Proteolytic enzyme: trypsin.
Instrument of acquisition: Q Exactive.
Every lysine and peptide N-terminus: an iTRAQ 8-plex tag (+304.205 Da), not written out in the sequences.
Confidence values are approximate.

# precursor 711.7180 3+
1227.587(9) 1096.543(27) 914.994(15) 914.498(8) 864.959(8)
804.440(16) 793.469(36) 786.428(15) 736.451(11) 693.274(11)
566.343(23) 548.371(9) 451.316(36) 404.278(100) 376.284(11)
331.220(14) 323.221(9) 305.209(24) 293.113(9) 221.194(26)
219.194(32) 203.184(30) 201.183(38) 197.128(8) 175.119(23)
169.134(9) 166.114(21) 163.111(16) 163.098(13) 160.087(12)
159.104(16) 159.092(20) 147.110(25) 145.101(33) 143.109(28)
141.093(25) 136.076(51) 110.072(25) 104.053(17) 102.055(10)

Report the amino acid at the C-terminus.
Lysine (K).

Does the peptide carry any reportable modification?
Negative.

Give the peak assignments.
451.32 -> y1 +K | 566.34 -> y2 +D | 736.45 -> y4 +GL | 793.47 -> y5 +G | 404.28 -> b1 +V | 804.44 -> b5 | 1096.54 -> b7 +YE | 1227.59 -> b8 +M | 786.43 -> b5-H2O | 376.28 -> a1 | 293.11 -> internal YE | 693.27 -> internal PDSTYE | 102.06 -> immonium E | 104.05 -> immonium M | 136.08 -> immonium Y | 305.21 -> intact tag

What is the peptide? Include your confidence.
VPDSTYEMIGGLDK
Conf.: confident, 99%
Lower-ranked matches: n/a

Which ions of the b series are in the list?
b1, b5, b7 and b8.

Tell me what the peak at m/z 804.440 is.
The peak at m/z 804.440 is b5: the first 5 residues (VPDST), charge 1+.

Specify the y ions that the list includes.
y1, y2, y4 and y5.

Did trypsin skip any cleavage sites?
No missed sites.